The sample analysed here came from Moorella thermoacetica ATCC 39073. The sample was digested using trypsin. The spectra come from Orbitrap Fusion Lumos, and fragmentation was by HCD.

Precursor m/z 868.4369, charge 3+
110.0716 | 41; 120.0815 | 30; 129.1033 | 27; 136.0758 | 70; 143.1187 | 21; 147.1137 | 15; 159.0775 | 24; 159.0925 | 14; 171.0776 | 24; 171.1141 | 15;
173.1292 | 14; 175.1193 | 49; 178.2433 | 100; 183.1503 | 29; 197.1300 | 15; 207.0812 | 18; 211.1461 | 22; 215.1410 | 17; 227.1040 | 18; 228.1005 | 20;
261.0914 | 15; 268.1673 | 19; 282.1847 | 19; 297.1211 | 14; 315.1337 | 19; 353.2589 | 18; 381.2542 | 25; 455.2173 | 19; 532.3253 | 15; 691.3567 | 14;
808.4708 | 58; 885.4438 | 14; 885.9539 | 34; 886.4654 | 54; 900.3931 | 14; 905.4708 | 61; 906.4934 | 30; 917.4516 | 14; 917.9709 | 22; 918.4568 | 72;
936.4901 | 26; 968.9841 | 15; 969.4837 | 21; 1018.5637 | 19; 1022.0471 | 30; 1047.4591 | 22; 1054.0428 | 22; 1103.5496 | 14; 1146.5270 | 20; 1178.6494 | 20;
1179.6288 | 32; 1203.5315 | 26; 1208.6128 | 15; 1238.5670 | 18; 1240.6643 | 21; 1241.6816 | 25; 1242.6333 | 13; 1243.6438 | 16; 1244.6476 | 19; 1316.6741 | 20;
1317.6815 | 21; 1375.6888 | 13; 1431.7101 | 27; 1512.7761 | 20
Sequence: TSADSVFQIAAHEEVIPVEELYR
Conf.: 60%
Other possibilities: n/a
Peak identities: immonium Y at 136.0758, y(7) at 905.4708, y(1) at 175.1193, immonium H at 110.0716, y(17)++ at 1022.0471, immonium F at 120.0815, b(2)-H2O at 171.0776, y(12) at 1512.7761, int PVEE at 455.2173, y(8) at 1018.5637, y(22)-H2O++ at 1242.6333, y(11) at 1375.6888